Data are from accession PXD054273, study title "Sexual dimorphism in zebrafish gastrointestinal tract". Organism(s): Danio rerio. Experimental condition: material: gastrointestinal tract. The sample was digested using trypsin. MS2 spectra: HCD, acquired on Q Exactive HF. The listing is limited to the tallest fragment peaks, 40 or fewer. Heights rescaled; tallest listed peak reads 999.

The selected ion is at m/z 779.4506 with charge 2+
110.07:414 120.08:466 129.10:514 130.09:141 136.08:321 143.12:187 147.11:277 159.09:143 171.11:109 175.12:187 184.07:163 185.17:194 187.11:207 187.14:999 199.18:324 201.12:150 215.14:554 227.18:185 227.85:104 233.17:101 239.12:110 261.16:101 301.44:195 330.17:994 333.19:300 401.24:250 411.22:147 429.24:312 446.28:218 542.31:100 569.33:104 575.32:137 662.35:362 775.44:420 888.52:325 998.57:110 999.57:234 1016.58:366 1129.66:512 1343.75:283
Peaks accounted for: {"y1 +K": 147.11, "y2 +W": 333.19, "y3 +I": 446.28, "y4 +E": 575.32, "y5 +S": 662.35, "y6 +L": 775.44, "y7 +L": 888.52, "y8 +Q": 1016.58, "y9 +L": 1129.66, "y11 +DV": 1343.75, "b2 +TL": 215.14, "b3 +D": 330.17, "b4 +V": 429.24, "y1-H2O": 129.10, "y1-NH3": 130.09, "y8-H2O": 998.57, "b4-H2O": 411.22, "a2": 187.14, "a4": 401.24, "int LL-CO": 199.18, "int LS": 201.12, "int LL": 227.18, "immonium W": 159.09}
Best hit: TLDVLQLLSEIWK 0.99
Modified residues: none | Molecular formula: C73H120N16O21 | Monoisotopic mass: 1556.8814 Da | Mass error: +3.4 ppm | Share of listed intensity explained: 71% | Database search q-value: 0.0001 | Taxon: Danio rerio | Observed mass: 1556.887 Da